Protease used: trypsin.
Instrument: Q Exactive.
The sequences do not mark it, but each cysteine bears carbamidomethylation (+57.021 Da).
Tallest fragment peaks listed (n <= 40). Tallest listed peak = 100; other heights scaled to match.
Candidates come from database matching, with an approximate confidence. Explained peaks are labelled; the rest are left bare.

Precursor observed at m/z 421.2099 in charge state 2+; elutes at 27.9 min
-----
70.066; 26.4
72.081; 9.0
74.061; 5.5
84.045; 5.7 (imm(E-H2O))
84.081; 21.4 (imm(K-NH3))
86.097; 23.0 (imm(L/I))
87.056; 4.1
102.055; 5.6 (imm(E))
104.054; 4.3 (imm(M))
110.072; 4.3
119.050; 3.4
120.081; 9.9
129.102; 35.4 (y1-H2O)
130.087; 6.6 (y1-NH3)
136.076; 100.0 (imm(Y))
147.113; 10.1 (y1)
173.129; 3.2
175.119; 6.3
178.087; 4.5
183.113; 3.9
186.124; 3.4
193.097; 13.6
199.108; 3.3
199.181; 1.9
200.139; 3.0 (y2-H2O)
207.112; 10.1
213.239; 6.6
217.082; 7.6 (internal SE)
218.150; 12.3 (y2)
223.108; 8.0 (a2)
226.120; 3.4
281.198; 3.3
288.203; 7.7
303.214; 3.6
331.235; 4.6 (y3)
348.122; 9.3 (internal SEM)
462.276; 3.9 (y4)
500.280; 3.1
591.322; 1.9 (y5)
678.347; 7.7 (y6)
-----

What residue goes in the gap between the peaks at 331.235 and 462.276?
They sit 131.041 apart, and that matches methionine (M) (residue mass 131.040).

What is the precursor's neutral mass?
840.405 Da. Working: subtract the proton mass 1.00728 from the m/z, then multiply by 2.

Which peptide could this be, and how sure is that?
#1 YSEMIAK	99%

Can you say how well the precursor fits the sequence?
The deviation from the calculated m/z of 421.2098 is +0.1 ppm.